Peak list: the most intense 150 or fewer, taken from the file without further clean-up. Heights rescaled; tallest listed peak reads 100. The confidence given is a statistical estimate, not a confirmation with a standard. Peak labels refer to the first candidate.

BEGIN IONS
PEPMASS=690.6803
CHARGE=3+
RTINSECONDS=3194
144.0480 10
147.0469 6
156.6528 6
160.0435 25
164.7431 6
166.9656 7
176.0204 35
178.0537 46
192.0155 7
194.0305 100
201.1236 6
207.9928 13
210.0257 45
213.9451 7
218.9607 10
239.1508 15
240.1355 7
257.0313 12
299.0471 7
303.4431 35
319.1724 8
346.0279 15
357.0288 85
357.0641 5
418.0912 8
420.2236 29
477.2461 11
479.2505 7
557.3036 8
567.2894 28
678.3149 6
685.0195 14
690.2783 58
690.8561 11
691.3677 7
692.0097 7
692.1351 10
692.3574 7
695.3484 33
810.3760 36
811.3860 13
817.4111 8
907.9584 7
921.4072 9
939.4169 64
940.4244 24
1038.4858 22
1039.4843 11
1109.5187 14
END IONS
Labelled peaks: 319.1724 is y3 +SGR, 567.2894 is y5 +FT, 695.3484 is y6 +Q, 810.3760 is y7 +D, 939.4169 is y8 +E, 1038.4858 is y9 +V, 1109.5187 is y10 +A, 420.2236 is b3 +QKY, 477.2461 is b4 +G, 678.3149 is y6-NH3, 921.4072 is y8-H2O, 239.1508 is b2-H2O, 240.1355 is b2-NH3, 557.3036 is b10-H2O²⁺, 811.3860 is y7 M+1, 940.4244 is y8 M+1, 1039.4843 is y9 M+1
Shortlist:
  QKYGKVEQAVEDQFTSGR: 99%
Mods: none
Calculated monoisotopic mass: 2069.0178 Da
Error: +0.6 ppm
Intensity explained: 35%
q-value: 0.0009
Protein: 40S ribosomal protein S8 (Dvir\GJ10625, B4M5R4)
Organism: Drosophila virilis

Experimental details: Species of origin: Drosophila virilis. Recorded for this sample: treatment: FLAG-only control pull-down; extract: anti-FLAG affinity purification, on-bead tryptic digest. The digestion used trypsin. Instrument = Q Exactive HF; fragmentation = HCD.